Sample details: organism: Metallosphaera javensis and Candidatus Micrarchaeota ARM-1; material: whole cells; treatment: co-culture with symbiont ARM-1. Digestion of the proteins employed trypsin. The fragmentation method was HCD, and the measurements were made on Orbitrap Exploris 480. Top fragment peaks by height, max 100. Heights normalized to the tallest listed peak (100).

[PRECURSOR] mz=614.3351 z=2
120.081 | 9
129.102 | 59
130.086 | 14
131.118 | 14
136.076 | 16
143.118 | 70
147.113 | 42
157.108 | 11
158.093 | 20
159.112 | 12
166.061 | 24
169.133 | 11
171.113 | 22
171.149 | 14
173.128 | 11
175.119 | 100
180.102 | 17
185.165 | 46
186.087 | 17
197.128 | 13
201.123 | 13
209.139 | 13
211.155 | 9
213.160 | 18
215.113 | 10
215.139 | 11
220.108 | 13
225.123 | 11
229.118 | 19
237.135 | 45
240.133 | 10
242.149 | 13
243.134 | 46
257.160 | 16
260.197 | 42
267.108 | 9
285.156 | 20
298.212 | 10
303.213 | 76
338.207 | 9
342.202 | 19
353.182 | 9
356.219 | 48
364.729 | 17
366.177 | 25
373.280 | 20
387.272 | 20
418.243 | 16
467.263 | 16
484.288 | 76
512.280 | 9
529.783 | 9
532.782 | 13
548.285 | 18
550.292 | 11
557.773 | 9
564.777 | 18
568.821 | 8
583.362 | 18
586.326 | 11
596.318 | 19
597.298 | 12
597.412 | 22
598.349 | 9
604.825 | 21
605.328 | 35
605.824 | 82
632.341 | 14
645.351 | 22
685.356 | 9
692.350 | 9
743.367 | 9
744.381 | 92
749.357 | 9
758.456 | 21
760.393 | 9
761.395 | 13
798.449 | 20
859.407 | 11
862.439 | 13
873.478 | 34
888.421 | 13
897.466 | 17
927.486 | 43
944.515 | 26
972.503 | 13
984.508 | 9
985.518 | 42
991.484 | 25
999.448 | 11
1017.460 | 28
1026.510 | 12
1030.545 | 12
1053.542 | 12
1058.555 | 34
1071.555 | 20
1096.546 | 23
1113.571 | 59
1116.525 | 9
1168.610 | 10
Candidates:
1) RVLDVPC(+57.02)GVGR 99%
Calculated monoisotopic mass: 1226.6554 Da | Bonds covered: 7 of 10 | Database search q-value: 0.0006 | Stretches of unproven order: P6-G8, V9-G10
Ion assignments:
* 175.119 = y_1 +R
* 744.381 = y_7
* 859.407 = y_8 +D
* 972.503 = y_9 +L
* 1071.555 = y_10 +V
* 484.288 = b_4
* 583.362 = b_5 +V
* 897.466 = b_8 +PC(+57.02)G
* 1053.542 = b_10 +VG
* 157.108 = y_1-18
* 158.093 = y_1-17
* 215.113 = y_2-17
* 467.263 = b_4-17
* 605.328 = precursor-18^2
* 605.824 = precursor-17^2